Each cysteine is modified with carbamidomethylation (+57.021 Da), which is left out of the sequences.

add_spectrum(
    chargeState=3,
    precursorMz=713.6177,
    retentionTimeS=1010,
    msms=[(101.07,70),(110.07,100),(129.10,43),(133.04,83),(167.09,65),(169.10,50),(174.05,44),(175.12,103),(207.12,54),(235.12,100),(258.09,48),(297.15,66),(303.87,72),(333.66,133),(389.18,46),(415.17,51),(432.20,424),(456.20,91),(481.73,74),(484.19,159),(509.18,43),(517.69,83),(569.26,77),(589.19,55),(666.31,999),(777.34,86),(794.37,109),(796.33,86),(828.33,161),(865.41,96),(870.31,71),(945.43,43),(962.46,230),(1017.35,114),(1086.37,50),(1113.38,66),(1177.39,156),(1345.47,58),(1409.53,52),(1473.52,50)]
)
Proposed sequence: AW(diox)GHPCEM(ox)CPAQPHPCR 85%
Mods: dioxidation on W2 and oxidation on M8
Theoretical neutral mass: 2137.8339 Da
Explained intensity: 92%
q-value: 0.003
Species: Homo sapiens
Order not shown by the fragments: A1-H4, P5-E7, P15-C16
Interpreted peaks: 666.31 [y5], 432.20 [y3], 962.46 [y8], 828.33 [y13^2], 484.19 [b4], 1177.39 [b9], 333.66 [y5^2], 1017.35 [b8], 794.37 [y6], 175.12 [y1], 235.12 [int. HP], 110.07 [imm(H)], 865.41 [y7], 456.20 [a4], 796.33 [y13-CH4SO^2], 777.34 [y6-NH3], 133.04 [imm(C(cam))], 569.26 [y4], 481.73 [y8^2], 870.31 [b7], 101.07 [imm(Q)], 297.15 [int. PAQ], 1113.38 [b9-CH4SO], 1345.47 [b11], 589.19 [b9^2], 207.12 [int. HP-CO], 1409.53 [b12-CH4SO], 415.17 [y3-NH3], 169.10 [int. PA], 1473.52 [b12], 258.09 [int. PC], 389.18 [y6-NH3^2], 945.43 [y8-NH3], 509.18 [b8^2]

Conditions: The origin of the sample is Homo sapiens. The sample: material: right atrium biopsy; clinical group: mitral valve regurgitation; fraction: 1. Proteolytic enzyme: trypsin. Recorded with HCD fragmentation (instrument: Q Exactive).